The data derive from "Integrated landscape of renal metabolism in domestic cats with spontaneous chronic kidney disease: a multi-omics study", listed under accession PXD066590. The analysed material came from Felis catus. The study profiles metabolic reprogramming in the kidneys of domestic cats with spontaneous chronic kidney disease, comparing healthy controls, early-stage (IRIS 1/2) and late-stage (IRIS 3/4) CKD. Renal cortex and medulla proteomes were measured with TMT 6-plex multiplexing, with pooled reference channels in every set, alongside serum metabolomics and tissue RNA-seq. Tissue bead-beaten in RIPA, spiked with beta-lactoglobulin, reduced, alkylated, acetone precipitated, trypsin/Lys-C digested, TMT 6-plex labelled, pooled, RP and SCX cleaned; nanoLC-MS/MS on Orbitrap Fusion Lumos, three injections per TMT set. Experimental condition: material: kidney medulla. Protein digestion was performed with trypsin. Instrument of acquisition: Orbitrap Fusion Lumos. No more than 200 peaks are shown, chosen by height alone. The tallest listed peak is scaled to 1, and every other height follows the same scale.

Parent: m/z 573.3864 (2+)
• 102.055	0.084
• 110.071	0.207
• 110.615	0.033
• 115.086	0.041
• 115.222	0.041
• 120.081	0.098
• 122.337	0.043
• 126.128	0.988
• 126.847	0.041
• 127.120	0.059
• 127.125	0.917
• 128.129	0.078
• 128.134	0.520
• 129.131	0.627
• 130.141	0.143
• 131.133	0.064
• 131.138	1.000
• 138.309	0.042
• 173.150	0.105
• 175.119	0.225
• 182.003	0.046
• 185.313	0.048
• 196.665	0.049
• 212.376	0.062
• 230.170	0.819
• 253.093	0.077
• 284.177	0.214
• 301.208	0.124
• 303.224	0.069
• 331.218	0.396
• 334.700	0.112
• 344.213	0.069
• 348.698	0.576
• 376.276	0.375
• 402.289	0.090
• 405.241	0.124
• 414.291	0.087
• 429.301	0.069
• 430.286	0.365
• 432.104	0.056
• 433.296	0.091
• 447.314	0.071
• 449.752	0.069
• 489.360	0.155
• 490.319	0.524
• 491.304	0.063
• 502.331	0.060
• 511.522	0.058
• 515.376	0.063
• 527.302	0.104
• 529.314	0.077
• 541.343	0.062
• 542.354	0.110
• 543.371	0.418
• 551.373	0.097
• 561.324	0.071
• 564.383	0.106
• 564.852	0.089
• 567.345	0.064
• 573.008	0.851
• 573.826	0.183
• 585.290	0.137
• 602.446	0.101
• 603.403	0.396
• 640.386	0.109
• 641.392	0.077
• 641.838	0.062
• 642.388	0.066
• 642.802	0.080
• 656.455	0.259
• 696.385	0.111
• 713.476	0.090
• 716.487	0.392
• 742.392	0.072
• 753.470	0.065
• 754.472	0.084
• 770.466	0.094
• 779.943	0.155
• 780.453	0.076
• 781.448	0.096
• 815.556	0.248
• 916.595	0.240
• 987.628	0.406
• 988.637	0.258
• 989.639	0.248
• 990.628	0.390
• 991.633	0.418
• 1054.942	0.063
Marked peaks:
- 376.276: y(1)
- 433.296: y(2)
- 490.319: y(3)
- 603.403: y(4)
- 716.487: y(5)
- 815.556: y(6)
- 331.218: b(1)
- 430.286: b(2)
- 543.371: b(3)
- 656.455: b(4)
- 713.476: b(5)
- 303.224: a(1)
- 402.289: a(2)
- 515.376: a(3)
- 564.383: precursor-H2O^2+
- 230.170: intact tag
- 126.128: reporter ion
- 127.120: reporter ion
- 127.125: reporter ion
- 128.129: reporter ion
- 128.134: reporter ion
- 129.131: reporter ion
- 130.141: reporter ion
- 131.133: reporter ion
- 131.138: reporter ion
ID: (tmt)-TVIIGGK(tmt)
How sure: 98%
Modified residues: a TMT 6/10/11-plex tag on the N-terminus and a TMT 6/10/11-plex tag on K7
Chemical formula: C47[13C]8H98N10[15N]2O13
Intensity explained: 52%
Bond coverage: 6 of 6
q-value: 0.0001
Precursor neutral mass: 1144.758 Da
Order not fixed by the main ion series: none